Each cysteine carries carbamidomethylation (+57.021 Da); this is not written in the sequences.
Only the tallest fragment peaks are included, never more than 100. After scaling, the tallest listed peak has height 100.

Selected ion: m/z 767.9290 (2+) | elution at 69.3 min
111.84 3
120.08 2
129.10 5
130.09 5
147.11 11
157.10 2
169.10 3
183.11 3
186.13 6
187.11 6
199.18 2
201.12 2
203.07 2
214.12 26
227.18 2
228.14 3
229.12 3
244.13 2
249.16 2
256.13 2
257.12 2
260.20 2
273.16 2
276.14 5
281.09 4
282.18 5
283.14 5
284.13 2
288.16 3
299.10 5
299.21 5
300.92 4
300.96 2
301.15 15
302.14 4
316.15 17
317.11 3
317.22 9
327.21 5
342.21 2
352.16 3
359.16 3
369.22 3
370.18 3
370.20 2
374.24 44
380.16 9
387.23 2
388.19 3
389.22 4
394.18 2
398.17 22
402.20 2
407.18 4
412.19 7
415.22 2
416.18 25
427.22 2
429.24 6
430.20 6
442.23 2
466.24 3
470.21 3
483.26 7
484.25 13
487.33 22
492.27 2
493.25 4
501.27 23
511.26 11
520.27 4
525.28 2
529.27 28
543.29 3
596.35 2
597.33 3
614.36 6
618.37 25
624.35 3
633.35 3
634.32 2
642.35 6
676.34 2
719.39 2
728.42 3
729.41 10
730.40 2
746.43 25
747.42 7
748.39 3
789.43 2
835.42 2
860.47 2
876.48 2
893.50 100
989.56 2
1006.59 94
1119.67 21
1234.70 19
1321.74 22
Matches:
#1 GGVSDIIFQMIGGLK (0.99)
Mods: none | Theoretical neutral mass: 1533.8225 Da | Error: +13.6 ppm | Explained intensity: 82% | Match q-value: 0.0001 | Protein's organism: Carnobacterium maltaromaticum | Order not fixed by the main ion series: G1-V3
Explained peaks: 120.08 is imm. F, 129.10 is y1-H2O, 130.09 is y1-NH3, 147.11 is y1, 157.10 is internal GV, 169.10 is internal VS-H2O, 186.13 is a3, 187.11 is internal VS, 199.18 is internal II-CO, 201.12 is internal DI-CO, 203.07 is internal SD, 214.12 is b3, 227.18 is internal II, 228.14 is internal IGG, 229.12 is internal DI, 244.13 is internal GVS, 260.20 is y2, 273.16 is a4, 276.14 is internal FQ, 283.14 is b4-H2O, 284.13 is internal VSD-H2O, 299.21 is y3-H2O, 301.15 is b4, 302.14 is internal VSD, 316.15 is internal SDI, 317.22 is y3, 342.21 is internal DII, 359.16 is internal GVSD, 374.24 is y4, 388.19 is a5, 389.22 is internal IFQ, 398.17 is b5-H2O, 407.18 is internal FQM, 415.22 is internal VSDI, 416.18 is b5, 429.24 is internal SDII, 487.33 is y5, 501.27 is a6, 511.26 is b6-H2O, 520.27 is internal IFQM, 529.27 is b6, 614.36 is a7, 618.37 is y6, 624.35 is b7-H2O, 642.35 is b7, 729.41 is y7-NH3, 746.43 is y7, 789.43 is b8, 876.48 is y8-NH3, 893.50 is y8, 989.56 is y9-NH3, 1006.59 is y9, 1119.67 is y10, 1234.70 is y11, 1321.74 is y12

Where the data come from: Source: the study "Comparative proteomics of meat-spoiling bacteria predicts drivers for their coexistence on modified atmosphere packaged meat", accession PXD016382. Sample details: material: bacterial cells; medium: meat simulation medium; time: exponential growth phase. Digestion was done with trypsin. For these measurements the instrument was Q Exactive HF-X and fragmentation was done by HCD.